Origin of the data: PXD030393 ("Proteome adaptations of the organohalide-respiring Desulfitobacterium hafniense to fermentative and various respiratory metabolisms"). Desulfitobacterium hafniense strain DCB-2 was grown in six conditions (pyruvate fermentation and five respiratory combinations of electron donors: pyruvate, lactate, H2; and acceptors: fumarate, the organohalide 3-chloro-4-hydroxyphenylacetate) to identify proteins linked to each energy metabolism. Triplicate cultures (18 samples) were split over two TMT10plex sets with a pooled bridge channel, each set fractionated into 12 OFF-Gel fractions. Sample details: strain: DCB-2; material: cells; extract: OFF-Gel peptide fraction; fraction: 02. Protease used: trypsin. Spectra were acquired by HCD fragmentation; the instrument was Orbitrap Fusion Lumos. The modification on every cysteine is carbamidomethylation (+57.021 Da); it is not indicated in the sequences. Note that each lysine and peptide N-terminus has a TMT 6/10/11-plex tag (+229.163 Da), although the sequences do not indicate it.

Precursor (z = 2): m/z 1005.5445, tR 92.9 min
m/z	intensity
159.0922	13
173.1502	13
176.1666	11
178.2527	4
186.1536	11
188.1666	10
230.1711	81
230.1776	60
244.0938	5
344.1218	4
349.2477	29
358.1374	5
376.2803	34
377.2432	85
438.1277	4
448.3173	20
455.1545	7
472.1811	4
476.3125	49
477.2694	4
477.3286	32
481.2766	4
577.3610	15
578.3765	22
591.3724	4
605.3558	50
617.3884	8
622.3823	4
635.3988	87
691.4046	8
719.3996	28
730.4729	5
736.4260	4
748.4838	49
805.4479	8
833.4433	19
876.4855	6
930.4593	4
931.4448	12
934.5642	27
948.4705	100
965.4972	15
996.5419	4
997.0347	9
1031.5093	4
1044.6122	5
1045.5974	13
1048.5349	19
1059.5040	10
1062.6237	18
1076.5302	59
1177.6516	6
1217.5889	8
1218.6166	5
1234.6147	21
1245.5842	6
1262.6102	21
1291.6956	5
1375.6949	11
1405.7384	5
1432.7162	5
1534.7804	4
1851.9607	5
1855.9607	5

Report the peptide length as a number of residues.
13 residues long.

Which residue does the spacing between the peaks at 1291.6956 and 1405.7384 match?
They sit 114.0428 apart, and that matches asparagine (N) (residue mass 114.0429).

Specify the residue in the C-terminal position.
Lysine, i.e. K.

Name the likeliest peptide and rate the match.
FVENNDQWLGTTK [99%]

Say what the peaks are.
* 159.09 = imm(W)
* 230.17 = whole tag
* 244.09 = EN internal
* 344.12 = NND internal
* 349.25 = a1
* 358.14 = ENN internal
* 376.28 = y1
* 377.24 = b1
* 448.32 = a2
* 472.18 = NNDQ internal
* 476.31 = b2
* 477.33 = y2
* 577.36 = a3
* 578.38 = y3
* 605.36 = b3
* 617.39 = y4-18
* 635.40 = y4
* 691.40 = a4
* 719.40 = b4
* 730.47 = y5-18
* 748.48 = y5
* 805.45 = a5
* 833.44 = b5
* 930.46 = b6-18
* 931.44 = b6-17
* 934.56 = y6
* 948.47 = b6
* 996.54 = p-18^2+
* 997.03 = p-17^2+
* 1044.61 = y7-18
* 1045.60 = y7-17
* 1048.53 = a7
* 1059.50 = b7-17
* 1062.62 = y7
* 1076.53 = b7
* 1177.65 = y8
* 1234.61 = a8
* 1245.58 = b8-17
* 1262.61 = b8
* 1291.70 = y9
* 1375.69 = b9
* 1405.74 = y10
* 1432.72 = b10
* 1534.78 = y11

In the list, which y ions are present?
y1, y2, y3, y4, y5, y6, y7, y8, y9, y10 and y11.

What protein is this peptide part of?
3-chloro-4-hydroxyphenylacetate reductive dehalogenase (cprA, P81594), residues 72 to 84.